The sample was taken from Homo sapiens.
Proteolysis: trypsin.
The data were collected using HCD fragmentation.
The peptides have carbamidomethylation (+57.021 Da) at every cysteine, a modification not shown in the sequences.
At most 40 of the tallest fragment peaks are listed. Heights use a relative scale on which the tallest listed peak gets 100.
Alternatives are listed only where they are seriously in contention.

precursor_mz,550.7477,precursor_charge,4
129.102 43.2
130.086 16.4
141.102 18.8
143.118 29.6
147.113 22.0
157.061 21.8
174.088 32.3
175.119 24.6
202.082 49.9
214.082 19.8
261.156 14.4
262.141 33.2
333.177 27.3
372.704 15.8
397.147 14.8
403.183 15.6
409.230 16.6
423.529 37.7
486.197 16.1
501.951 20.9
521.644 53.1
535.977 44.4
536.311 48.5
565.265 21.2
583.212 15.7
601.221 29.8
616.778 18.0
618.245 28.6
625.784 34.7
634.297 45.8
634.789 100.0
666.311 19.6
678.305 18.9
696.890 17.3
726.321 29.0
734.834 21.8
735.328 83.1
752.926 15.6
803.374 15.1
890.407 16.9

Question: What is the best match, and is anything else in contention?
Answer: NSGSSQGLGGSPGSHSHTTMAN[+0.9840]K, secure

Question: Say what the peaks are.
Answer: y1-H2O (129.10); y1-NH3 (130.09); y1 (147.11); a2 (174.09); b2 (202.08); y2 (262.14); y3 (333.18); y12^3+ (423.53); y5 (565.27); b7-NH3 (601.22); b7 (618.25); y12-H2O^2+ (625.78); y12^2+ (634.79); y6 (666.31); y13^2+ (678.31); y15-H2O^2+ (726.32); y15^2+ (735.33); y7 (803.37); y8 (890.41)

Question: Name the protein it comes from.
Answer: Bargin (BARGIN, Q6ZT62), residues 173 to 195 (not unique: other genes encoding it, 1).

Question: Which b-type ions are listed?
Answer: b2 and b7.

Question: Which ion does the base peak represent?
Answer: At m/z 634.789 the ion is y12^2+, which denotes the last 12 residues (PGSHSHTTMANK), charge 2+.